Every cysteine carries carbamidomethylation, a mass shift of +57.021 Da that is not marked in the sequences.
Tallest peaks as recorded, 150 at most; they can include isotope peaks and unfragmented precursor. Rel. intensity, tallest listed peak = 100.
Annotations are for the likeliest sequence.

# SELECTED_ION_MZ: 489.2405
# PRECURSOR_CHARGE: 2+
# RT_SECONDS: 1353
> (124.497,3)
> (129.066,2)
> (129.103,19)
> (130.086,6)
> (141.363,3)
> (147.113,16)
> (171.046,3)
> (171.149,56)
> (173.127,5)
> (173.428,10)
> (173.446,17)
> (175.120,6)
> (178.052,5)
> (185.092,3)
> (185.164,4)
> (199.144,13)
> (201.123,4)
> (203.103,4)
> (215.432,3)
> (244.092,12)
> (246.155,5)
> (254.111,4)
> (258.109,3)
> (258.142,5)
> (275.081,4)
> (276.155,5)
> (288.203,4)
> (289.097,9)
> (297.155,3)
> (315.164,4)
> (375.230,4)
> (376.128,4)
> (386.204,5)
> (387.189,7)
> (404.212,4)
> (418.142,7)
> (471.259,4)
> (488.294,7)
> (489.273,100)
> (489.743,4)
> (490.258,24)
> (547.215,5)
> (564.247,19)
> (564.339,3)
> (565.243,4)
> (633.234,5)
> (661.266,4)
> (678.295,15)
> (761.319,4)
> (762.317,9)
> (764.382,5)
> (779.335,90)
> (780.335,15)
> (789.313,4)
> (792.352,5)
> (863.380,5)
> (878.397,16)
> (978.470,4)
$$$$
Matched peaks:
147.113	y1 +K
276.155	y2 +E
404.212	y3 +Q
564.247	y4 +C
678.295	y5 +N
779.335	y6 +T
878.397	y7 +V
199.144	b2 +VV
129.103	y1-H2O
130.086	y1-NH3
258.142	y2-H2O
386.204	y3-H2O
387.189	y3-NH3
547.215	y4-NH3
661.266	y5-NH3
761.319	y6-H2O
762.317	y6-NH3
171.149	a2
173.127	internal-VT-CO
201.123	internal-VT
258.109	internal-QE
275.081	internal-NC
289.097	internal-CQ
297.155	internal-VTN-H2O
315.164	internal-VTN
376.128	internal-TNC
418.142	internal-CQE
780.335	y6 isotope
Leading candidate: VVTNCQEK, 99%
Modified residues: only the fixed ones; Calculated mass: 976.4648 Da; Mass error: +1.7 ppm; Intensity explained: 57%; Bonds covered: 7 of 7; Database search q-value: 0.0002; Protein's organism: Mus musculus; Precursor neutral mass: 976.466 Da

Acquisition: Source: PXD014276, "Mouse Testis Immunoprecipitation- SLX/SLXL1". The sample comes from Mus musculus. Immunoprecipitation of SLX/SLXL1 from mouse testis lysate followed by mass spectrometry. Testes from wild type, Slx knockout, Slxl1 knockout and double knockout males were compared to identify interacting proteins. The protease used was trypsin. These are HCD spectra.